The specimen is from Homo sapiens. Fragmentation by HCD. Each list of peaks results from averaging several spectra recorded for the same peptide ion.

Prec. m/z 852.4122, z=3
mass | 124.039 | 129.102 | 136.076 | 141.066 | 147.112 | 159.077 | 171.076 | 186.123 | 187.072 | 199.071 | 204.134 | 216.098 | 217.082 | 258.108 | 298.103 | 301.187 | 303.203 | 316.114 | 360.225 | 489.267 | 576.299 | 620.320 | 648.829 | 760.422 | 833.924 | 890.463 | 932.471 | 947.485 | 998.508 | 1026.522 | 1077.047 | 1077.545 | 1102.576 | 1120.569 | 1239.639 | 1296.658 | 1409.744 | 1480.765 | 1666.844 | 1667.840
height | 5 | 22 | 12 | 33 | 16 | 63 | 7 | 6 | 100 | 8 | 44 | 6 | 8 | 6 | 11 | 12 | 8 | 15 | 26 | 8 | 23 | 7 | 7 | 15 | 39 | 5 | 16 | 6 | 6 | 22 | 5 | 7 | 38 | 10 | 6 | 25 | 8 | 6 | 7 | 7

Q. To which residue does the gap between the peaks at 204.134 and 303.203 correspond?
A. They sit 99.069 apart, and that matches valine (V) (residue mass 99.068).

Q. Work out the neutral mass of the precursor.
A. Evaluating 3 × (m/z − 1.00728) gives 2554.215 Da.

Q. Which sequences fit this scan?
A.
- GEESTGTNIGEALGHGLGDALSEGVGK (0.99)

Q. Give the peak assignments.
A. 147.112 is y1 +K, 204.134 is y2 +G, 303.203 is y3 +V, 360.225 is y4 +G, 489.267 is y5 +E, 576.299 is y6 +S, 760.422 is y8 +AL, 932.471 is y10 +GD, 1102.576 is y12 +GL, 1239.639 is y13 +H, 620.320 is y13^2+, 1296.658 is y14 +G, 648.829 is y14^2+, 1409.744 is y15 +L, 1480.765 is y16 +A, 1666.844 is y18 +GE, 833.924 is y18^2+, 890.463 is y19^2+ +I, 947.485 is y20^2+ +N, 1026.522 is y22^2+ +GT, 1077.047 is y23^2+ +T, 1120.569 is y24^2+ +S, 187.072 is b2 +GE, 316.114 is b3 +E, 129.102 is y1-18, 186.123 is y2-18, 298.103 is b3-18, 159.077 is a2, 199.071 is internal ES-18, 216.098 is internal TN, 217.082 is internal ES, 258.108 is internal GEA, 1077.545 is y23^2+ iso1, 1667.840 is y18 iso1